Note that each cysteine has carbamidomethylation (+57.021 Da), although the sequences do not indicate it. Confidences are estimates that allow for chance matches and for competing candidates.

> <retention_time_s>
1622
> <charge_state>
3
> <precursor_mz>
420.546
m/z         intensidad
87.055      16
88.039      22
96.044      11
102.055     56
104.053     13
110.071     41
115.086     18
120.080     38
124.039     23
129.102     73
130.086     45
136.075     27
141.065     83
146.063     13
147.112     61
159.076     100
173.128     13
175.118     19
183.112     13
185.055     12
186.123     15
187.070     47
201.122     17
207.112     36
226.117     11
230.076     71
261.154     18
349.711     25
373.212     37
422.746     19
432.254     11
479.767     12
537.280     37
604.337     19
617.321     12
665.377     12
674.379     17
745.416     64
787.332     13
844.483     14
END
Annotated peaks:
ion	m/z
imm. N	87.055
imm. D	88.039
imm. E	102.055
y1-H2O	129.102
y1-NH3	130.086
y1	147.112
a2	159.076
b2	187.070
y6++	373.212
y7++	422.746
y8++	479.767
y9++	537.280
y5	674.379
y6	745.416
y7	844.483
Rank 1: GEDNVAERLEK (prob. 99%)
PTMs: none | Chemical formula: C51H86N16O21 | Monoisotopic mass: 1258.6153 Da | Explained intensity: 51% | Cleavages seen: 6 of 10 | From protein: ATP-binding cassette sub-family F member 1 (ABCF1, A0A671U290)

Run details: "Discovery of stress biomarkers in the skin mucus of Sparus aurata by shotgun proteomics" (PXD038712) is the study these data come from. Sample origin: Sparus aurata. Conditions of this sample: material: skin mucus; treatment: hypoxia. Proteins were digested with trypsin. Instrument for these spectra: Q Exactive.